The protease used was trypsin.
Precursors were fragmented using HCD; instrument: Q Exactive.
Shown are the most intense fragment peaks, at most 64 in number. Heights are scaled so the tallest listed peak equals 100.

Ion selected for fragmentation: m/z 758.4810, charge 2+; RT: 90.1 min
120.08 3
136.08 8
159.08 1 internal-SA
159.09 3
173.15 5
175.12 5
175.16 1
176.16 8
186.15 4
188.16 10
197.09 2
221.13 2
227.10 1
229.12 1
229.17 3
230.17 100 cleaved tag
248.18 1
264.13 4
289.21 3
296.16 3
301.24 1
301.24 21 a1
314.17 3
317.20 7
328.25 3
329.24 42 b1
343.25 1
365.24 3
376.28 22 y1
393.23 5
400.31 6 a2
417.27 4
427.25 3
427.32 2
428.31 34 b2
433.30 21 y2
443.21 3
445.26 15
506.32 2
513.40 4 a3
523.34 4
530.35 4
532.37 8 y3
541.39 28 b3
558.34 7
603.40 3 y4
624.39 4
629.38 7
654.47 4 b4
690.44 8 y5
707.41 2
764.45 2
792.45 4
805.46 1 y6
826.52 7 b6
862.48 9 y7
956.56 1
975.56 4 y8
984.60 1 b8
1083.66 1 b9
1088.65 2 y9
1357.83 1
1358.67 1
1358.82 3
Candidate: [+229.1629]-VVLIGDSAVGK[+229.1629] (confidence 99%)
Mods: a TMT 6/10/11-plex tag on the N-terminus and a TMT 6/10/11-plex tag on K11 | Error: +2.4 ppm | Backbone bonds with an ion: 10 of 10 | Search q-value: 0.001 | Order not shown by the fragments: none